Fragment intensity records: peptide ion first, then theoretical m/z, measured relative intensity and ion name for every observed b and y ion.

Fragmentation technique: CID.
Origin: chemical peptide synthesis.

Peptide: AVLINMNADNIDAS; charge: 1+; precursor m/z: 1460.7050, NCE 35
1169.598  999 b11 / 1355.662  649 b13 / 1284.625  220 b12 / 942.471  140 b9 / 1056.514  120 b10 / 1064.431  110 y10 /
827.444  90 b8 / 756.407  80 b7 / 1290.599  60 y12 / 642.364  50 b6 / 819.348  50 y8 / 950.388  50 y9 /
1177.515  40 y11 / 511.324  10 b5 / 705.305  10 y7

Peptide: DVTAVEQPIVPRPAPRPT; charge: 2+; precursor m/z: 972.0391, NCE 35
914.526  999 y17²⁺ / 664.893  310 y12²⁺ / 863.984  250 b16²⁺ / 864.991  110 y16²⁺ / 912.510  110 b17²⁺ / 600.864  90 y11²⁺ /
638.362  90 y6 / 891.516  70 y8 / 1305.716  70 b12 / 814.468  60 y15²⁺ / 1200.721  60 y11 / 387.187  40 b4 /
486.256  40 b5 / 953.494  40 b9 / 470.272  30 y4 / 990.584  30 y9 / 615.298  20 b6 / 743.357  20 b7 /
1457.822  20 y13 / 1473.806  20 b14 / 316.150  10 b3 / 373.219  10 y3 / 495.796  10 y9²⁺ / 840.410  10 b8 /
1052.562  10 b10

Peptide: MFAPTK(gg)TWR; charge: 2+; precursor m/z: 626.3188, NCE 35
487.264  999 y7²⁺ / 902.484  879 y6 / 451.746  659 y6²⁺ / 973.521  360 y7 / 350.153  350 b3 / 279.116  200 b2 /
462.246  120 y3 / 560.799  120 y8²⁺ / 805.432  50 y5 / 361.198  40 y2 / 403.219  40 y5²⁺ / 704.384  40 y4 /
790.392  40 b6 / 891.439  30 b7 / 1077.519  30 b8 / 1120.590  20 y8 / 548.254  10 b5

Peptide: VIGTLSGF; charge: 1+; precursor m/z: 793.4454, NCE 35
628.366  999 b7 / 581.293  380 y6 / 484.313  330 b5 / 371.229  220 b4 / 423.224  180 y4 / 571.345  140 b6 /
524.271  120 y5 / 310.140  100 y3 / 694.377  100 y7

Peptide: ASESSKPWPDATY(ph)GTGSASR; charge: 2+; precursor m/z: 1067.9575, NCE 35
1050.425  999 y10 / 1545.637  709 y14 / 1262.505  440 y12 / 1085.490  190 b10 / 924.402  180 y17²⁺ / 873.410  150 b8 /
1448.584  150 y13 / 1032.439  130 y19²⁺ / 837.370  110 y15²⁺ / 979.388  100 y9 / 980.902  90 b19²⁺ / 635.311  70 y7 /
988.923  70 y18²⁺ / 590.278  60 b6 / 1165.452  60 y11 / 462.183  50 b5 / 773.322  50 y14²⁺ / 878.340  40 y8 /
970.463  40 b9 / 880.886  30 y16²⁺ / 1156.527  30 b11 / 1257.575  30 b12 / 477.242  20 y5 / 578.289  20 y6 /
687.331  20 b7 / 858.351  20 b16²⁺ / 1500.604  20 b13 / 1658.673  20 b15 / 333.188  10 y3 / 375.151  10 b4 /
578.767  10 b11²⁺ / 631.756  10 y12²⁺ / 937.386  10 b18²⁺

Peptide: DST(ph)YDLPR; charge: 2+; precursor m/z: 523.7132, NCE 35
466.200  999 y7²⁺ / 500.283  579 y4 / 272.172  490 y2 / 385.256  320 y3 / 663.346  270 y5 / 662.171  170 b5 /
844.360  140 y6 / 384.080  130 b3 / 175.119  80 y1 / 203.066  80 b2 / 775.255  70 b6 / 547.144  50 b4 /
332.177  30 y5²⁺ / 422.684  20 y6²⁺ / 250.645  10 y4²⁺ / 872.307  10 b7

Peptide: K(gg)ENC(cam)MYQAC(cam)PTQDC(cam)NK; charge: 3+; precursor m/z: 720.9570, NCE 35
862.372  999 y7 / 650.249  959 b9²⁺ / 664.272  480 y5 / 570.234  430 b8²⁺ / 431.690  390 y7²⁺ / 698.776  390 b10²⁺ /
511.705  340 y8²⁺ / 1022.403  330 y8 / 534.716  240 b7²⁺ / 940.365  190 b6 / 692.785  180 y11²⁺ / 536.213  160 y4 /
1093.440  140 y9 / 1299.491  140 b9 / 611.253  130 y10²⁺ / 777.302  130 b5 / 1068.424  130 b7 / 1139.461  130 b8 /
646.261  100 b4 / 547.224  90 y9²⁺ / 813.329  90 b12²⁺ / 895.342  70 y14²⁺ / 1007.879  70 b15²⁺ / 470.686  60 b6²⁺ /
870.842  60 b13²⁺ / 372.188  50 b2 / 486.231  50 b3 / 749.300  50 b11²⁺ / 421.186  40 y3 / 765.320  40 y6 /
959.863  40 y15²⁺ / 261.156  30 y2 / 332.640  20 y5²⁺ / 389.155  20 b5²⁺ / 758.305  20 y12²⁺ / 838.320  20 y13²⁺ /
950.858  20 b14²⁺ / 268.610  10 y4²⁺ / 383.163  10 y6²⁺ / 1221.499  10 y10

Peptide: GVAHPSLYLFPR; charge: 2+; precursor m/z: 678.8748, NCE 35
992.556  999 y8 / 365.193  200 b4 / 565.311  100 y9²⁺ / 600.830  100 y10²⁺ / 895.504  60 y7 / 496.782  40 y8²⁺ /
662.362  40 b7 / 695.388  40 y5 / 1085.578  40 b10 / 419.240  30 y3 / 938.509  30 b9 / 272.172  20 y2 /
462.246  20 b5 / 532.324  20 y4 / 808.472  20 y6 / 1129.615  20 y9 / 591.819  10 b11²⁺ / 650.364  10 y11²⁺ /
825.425  10 b8

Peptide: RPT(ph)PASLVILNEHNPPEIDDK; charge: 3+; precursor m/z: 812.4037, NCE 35
1001.018  999 y18²⁺ / 254.161  200 b2 / 754.885  200 b13²⁺ / 1087.536  180 b19²⁺ / 1091.525  160 y19²⁺ / 803.381  130 b7 /
927.442  120 y8 / 716.346  110 y6 / 902.450  100 b8 / 973.480  90 b17²⁺ / 262.140  80 y2 / 621.834  80 b11²⁺ /
686.355  80 b12²⁺ / 490.251  70 y4 / 767.381  70 y13²⁺ / 1030.022  70 b18²⁺ / 710.839  60 y12²⁺ / 916.973  60 y16²⁺ /
1064.501  60 y9 / 952.492  50 y17²⁺ / 1015.534  50 b9 / 1145.049  50 b20²⁺ / 377.167  40 y3 / 435.175  40 b3 /
532.754  40 y9²⁺ / 1307.586  40 y11 / 1371.703  40 b12 / 302.136  30 b5²⁺ / 508.270  30 b9²⁺ / 690.297  30 b6 /
1140.051  30 y20²⁺ / 1193.543  30 y10 / 402.194  20 b7²⁺ / 451.728  20 b8²⁺ / 564.812  20 b10²⁺ / 597.275  20 y10²⁺ /
603.265  20 b5 / 619.293  20 y5 / 654.297  20 y11²⁺ / 860.433  20 b15²⁺ / 908.959  20 b16²⁺ / 1128.618  20 b10 /
1242.661  20 b11 / 1420.670  20 y12 / 1622.805  20 b14 / 464.225  10 y8²⁺